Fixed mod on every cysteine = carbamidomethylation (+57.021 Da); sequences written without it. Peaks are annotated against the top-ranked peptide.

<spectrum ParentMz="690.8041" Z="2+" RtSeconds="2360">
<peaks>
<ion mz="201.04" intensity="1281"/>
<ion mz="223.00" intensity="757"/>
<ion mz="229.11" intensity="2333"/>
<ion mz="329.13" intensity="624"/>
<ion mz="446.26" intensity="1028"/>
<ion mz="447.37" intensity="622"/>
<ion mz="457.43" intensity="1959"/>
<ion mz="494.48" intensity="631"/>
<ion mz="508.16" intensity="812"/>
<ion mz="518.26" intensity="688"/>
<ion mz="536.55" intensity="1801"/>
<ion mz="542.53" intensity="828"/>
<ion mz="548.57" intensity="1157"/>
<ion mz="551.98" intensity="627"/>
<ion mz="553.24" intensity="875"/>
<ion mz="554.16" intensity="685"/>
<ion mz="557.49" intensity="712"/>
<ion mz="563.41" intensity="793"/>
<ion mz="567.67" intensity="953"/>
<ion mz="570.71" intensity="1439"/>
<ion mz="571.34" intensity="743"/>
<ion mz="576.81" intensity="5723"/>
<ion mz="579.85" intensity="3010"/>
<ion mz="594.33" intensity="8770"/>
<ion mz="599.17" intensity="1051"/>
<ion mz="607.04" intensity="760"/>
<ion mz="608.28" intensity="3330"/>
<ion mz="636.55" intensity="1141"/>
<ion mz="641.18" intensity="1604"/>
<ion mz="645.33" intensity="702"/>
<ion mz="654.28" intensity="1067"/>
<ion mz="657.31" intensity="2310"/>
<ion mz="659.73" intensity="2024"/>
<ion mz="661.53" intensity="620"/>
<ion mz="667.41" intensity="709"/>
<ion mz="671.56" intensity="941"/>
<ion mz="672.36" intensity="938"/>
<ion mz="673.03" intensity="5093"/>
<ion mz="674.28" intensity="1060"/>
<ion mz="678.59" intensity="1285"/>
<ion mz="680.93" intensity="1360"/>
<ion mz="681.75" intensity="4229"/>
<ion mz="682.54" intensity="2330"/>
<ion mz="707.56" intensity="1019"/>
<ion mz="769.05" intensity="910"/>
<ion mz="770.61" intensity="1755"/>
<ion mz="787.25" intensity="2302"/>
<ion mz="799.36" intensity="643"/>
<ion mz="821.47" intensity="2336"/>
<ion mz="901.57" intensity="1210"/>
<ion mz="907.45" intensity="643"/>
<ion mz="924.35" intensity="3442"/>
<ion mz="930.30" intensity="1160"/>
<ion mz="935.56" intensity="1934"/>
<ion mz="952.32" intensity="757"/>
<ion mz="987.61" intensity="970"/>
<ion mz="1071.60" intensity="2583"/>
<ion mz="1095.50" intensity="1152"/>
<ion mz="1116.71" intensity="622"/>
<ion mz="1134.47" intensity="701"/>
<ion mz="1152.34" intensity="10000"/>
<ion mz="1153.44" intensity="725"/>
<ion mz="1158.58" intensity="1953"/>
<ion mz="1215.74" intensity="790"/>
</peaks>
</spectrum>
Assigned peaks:
| m/z | ion |
|---|---|
| 223.00 | y(2) |
| 457.43 | y(4) |
| 594.33 | y(5) |
| 707.56 | y(6) |
| 821.47 | y(7) |
| 935.56 | y(8) |
| 1095.50 | y(9) |
| 548.57 | y(9)^2 |
| 1152.34 | y(10) |
| 576.81 | y(10)^2 |
| 229.11 | b(2) |
| 446.26 | b(4) |
| 787.25 | b(7) |
| 924.35 | b(8) |
| 1071.60 | b(9) |
| 536.55 | b(9)^2 |
| 1158.58 | b(10) |
| 579.85 | b(10)^2 |
| 1215.74 | b(11) |
| 608.28 | b(11)^2 |
| 1134.47 | y(10)-18 |
| 657.31 | b(6)-17 |
| 907.45 | b(8)-17 |
| 201.04 | a(2) |
| 681.75 | precursor-18^2 |
| 1153.44 | y(10) iso1 |
Best candidate: VEGCNNIHFSGF
Confidence: 99%
Close rivals: none
Formula: C60H85N17O19S | Monoisotopic mass: 1379.5928 Da | Mass error: +0.6 ppm | Bond coverage: 10 of 11 | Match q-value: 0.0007 | Specificity: one end was not made by the enzyme | Residues whose order the peaks leave open: V1-E2

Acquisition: Sample origin: Verticillium longisporum. The sample: strain: Vl43; material: culture supernatant (exoproteome); medium: simulated xylem medium; time: 4 days in test medium after 4 days pre-culture. The digestion used trypsin. The measurements used LTQ Orbitrap Velos as the mass spectrometer and CID for fragmentation. Expect fragment mass errors of up to 0.5 m/z.